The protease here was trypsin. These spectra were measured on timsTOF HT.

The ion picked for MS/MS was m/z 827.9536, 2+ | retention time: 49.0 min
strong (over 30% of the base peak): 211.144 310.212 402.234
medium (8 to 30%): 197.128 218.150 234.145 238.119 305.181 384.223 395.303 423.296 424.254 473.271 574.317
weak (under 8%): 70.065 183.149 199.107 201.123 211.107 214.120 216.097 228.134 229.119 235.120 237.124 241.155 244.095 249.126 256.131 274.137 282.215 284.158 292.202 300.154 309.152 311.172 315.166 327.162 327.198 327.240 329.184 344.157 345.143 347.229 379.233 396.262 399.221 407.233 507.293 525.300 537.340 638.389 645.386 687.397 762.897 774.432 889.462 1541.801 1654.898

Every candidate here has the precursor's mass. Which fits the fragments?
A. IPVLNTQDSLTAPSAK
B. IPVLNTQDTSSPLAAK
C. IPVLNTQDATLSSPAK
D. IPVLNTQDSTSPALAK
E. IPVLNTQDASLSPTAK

The answer is IPVLNTQDSLTAPSAK, option A. Ion matches (b and y): 14 for A, 9 for B, 10 for C, 10 for D and 9 for E.

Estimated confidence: 99%
Ion assignments: 402.234 (y4) | 310.212 (b3) | 211.144 (b2) | 197.128 (internal-PV) | 473.271 (y5) | 423.296 (b4) | 218.150 (y2) | 305.181 (y3) | 424.254 (internal-PVLN) | 395.303 (a4) | 238.119 (internal-APS-H2O) | 574.317 (y6) | 384.223 (y4-H2O) | 1541.801 (y15) | 537.340 (b5) | 256.131 (internal-APS) | 1654.898 (precursor) | 201.123 (y2-NH3) | 228.134 (internal-LN) | 889.462 (y9) | 329.184 (internal-LNT) | 282.215 (a3) | 311.172 (internal-LNT-H2O) | 292.202 (b3-H2O) | 70.065 (imm P) | 687.397 (y7) | 216.097 (internal-NT) | 525.300 (internal-PVLNT) | 774.432 (y8) | 344.157 (internal-NTQ) | 345.143 (internal-TQD) | 762.897 (y15-NH3²⁺) | 244.095 (internal-QD) | 638.389 (b6) | 183.149 (a2)